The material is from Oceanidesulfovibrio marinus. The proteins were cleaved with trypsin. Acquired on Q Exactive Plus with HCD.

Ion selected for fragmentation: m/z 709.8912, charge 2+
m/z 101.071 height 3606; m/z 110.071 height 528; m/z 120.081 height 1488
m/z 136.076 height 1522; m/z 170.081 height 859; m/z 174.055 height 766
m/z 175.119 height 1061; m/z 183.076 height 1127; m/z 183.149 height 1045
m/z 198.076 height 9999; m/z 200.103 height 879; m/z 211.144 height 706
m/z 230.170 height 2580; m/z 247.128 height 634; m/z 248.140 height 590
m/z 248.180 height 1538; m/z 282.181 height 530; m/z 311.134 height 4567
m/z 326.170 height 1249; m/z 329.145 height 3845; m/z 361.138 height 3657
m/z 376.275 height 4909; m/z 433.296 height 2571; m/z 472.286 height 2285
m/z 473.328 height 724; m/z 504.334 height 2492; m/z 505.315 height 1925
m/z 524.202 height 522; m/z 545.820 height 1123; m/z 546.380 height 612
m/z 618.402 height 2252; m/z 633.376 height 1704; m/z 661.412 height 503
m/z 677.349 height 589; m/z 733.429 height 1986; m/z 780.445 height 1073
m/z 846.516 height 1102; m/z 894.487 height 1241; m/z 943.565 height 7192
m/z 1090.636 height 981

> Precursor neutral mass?
1417.768 Da, i.e. (m/z − 1.00728) × 2.

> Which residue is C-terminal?
Lysine (K)

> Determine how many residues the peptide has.
The peptide has 10 residues.

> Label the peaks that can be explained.
y1 376.275
y2 505.315
y3 618.402
y4 733.429
y5 846.516
y6 943.565
y6(2+) 472.286
y7 1090.636
y7(2+) 545.820
b3 329.145
b2-H2O 183.076
b3-H2O 311.134
int(PL-CO) 183.149
int(AQ) 200.103
int(PL) 211.144
int(PLD) 326.170
Q immonium 101.071
F immonium 120.081
whole tag 230.170

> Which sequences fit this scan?
EAQFPLDLEK[+229.1629] - almost certain

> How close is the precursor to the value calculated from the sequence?
The m/z should be 709.8901 in theory, so the error is +1.6 ppm.

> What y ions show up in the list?
y1, y2, y3, y4, y5, y6 and y7.